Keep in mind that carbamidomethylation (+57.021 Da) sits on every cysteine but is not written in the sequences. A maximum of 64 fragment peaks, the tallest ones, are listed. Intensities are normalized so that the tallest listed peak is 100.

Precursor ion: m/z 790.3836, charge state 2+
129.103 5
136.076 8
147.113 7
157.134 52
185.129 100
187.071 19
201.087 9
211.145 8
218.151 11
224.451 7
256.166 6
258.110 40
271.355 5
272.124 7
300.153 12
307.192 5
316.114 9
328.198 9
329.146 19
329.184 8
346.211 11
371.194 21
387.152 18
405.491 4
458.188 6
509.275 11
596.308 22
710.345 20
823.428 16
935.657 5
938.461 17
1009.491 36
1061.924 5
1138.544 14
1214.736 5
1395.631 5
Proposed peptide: IAADAEADLNSYQAK
Est. probability: 0.99
PTMs: none
Error: +0.1 ppm
Protein match: Uncharacterized protein (BJF96_g5174, A0A2J8DN25)
Measured neutral mass: 1578.753 Da
Order not fixed by the main ion series: I1-A2
Ion assignments:
129.103 5 y1-H2O
136.076 8 Imm-Y
147.113 7 y1
157.134 52 a2
185.129 100 b2
187.071 19 AD internal
201.087 9 AE internal
211.145 8 none
218.151 11 y2
224.451 7 none
256.166 6 b3
258.110 40 AAD internal
271.355 5 none
272.124 7 AEA internal
300.153 12 none
307.192 5 none
316.114 9 DAE internal
328.198 9 y3-H2O
329.146 19 AADA internal
329.184 8 y3-NH3
346.211 11 y3
371.194 21 b4
387.152 18 ADAE internal
405.491 4 none
458.188 6 none
509.275 11 y4
596.308 22 y5
710.345 20 y6
823.428 16 y7
935.657 5 none
938.461 17 y8
1009.491 36 y9
1061.924 5 none
1138.544 14 y10
1214.736 5 none
1395.631 5 y13

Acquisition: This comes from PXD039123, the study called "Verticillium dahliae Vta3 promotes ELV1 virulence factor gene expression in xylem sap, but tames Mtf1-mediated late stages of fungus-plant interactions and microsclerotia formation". Taxon: Verticillium dahliae JR2. For digestion, trypsin was used. Run on Q Exactive HF. These are deconvoluted peaks, so an ion of higher charge, the precursor included, can appear at its 1+ m/z.